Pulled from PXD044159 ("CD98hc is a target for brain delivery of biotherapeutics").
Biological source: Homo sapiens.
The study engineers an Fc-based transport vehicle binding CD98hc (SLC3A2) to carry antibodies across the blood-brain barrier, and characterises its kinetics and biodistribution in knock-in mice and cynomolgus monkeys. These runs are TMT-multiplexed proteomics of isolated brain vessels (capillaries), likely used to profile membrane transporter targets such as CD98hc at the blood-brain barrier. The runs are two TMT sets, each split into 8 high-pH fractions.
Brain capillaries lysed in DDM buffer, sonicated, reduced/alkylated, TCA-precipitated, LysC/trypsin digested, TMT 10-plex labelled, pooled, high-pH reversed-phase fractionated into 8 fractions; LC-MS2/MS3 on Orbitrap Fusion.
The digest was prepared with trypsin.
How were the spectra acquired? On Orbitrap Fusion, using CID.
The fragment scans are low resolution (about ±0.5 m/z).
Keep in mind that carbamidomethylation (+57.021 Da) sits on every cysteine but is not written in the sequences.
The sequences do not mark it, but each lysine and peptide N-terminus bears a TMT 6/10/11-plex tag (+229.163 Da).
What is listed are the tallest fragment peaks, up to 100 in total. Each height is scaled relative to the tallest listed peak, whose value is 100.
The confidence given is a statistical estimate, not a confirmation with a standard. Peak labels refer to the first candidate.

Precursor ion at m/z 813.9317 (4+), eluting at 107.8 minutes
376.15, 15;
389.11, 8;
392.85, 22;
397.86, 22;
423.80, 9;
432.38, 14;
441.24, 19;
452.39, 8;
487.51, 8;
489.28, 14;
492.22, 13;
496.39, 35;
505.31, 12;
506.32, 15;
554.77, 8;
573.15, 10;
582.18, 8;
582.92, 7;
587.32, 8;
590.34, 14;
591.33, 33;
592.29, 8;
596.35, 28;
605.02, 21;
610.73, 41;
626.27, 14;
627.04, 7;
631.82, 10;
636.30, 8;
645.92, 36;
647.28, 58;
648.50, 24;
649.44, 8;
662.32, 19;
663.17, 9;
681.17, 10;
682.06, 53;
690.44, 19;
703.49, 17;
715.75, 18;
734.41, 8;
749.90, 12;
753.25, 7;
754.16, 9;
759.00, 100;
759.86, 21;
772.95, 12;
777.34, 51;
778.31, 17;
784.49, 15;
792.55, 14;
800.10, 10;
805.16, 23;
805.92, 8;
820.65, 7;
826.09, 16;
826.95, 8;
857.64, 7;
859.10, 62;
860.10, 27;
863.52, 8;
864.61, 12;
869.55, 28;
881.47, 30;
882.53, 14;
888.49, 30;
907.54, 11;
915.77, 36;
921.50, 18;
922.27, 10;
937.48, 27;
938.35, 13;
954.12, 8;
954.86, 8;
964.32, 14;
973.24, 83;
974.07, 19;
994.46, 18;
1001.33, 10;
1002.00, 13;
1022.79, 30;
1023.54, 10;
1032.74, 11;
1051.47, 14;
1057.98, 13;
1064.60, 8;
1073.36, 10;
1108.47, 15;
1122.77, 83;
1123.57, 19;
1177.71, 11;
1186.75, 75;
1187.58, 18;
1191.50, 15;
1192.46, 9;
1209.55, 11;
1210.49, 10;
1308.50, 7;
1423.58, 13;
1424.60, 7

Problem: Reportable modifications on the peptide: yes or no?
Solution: Negative.

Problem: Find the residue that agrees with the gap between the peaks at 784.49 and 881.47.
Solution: The residue matching the gap of 96.98 is proline (P), residue mass 97.05.

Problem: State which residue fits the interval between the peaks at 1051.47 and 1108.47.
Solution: Here the gap is 57.00, a match for glycine (G) with its residue mass of 57.02.

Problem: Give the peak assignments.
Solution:
759.00  y(11)++
1122.77  b(19)++
973.24  y(15)++
1186.75  b(20)++
859.10  y(13)++
647.28  y(4)
682.06  y(16)+++
777.34  b(5)
610.73  y(14)+++
915.77  y(14)++
591.33  b(3)
881.47  y(6)
1022.79  y(16)++
937.48  b(6) or b(16)++
690.44  y(10)++
662.32  b(4)
994.46  b(7)
778.31  b(5) M+1
376.15  y(1)
1191.50  b(10)-H2O
784.49  y(5)
1108.47  b(9)
590.34  y(3)
1051.47  b(8)
489.28  y(2)
882.53  y(6) M+1
1423.58  b(12)
492.22  b(2)
1057.98  b(18)++
1209.55  b(10)
1001.33  b(17)++
1073.36  y(17)++
1210.49  b(10) M+1
663.17  b(4) M+1
1192.46  b(10)-H2O M+1
592.29  b(3) M+1
389.11  b(5)++
1424.60  b(12) M+1
1308.50  b(11)

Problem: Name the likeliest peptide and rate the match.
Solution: YVVADCGGGTVDLTVHQLEQPHGTLK
Estimated confidence: confident, 99%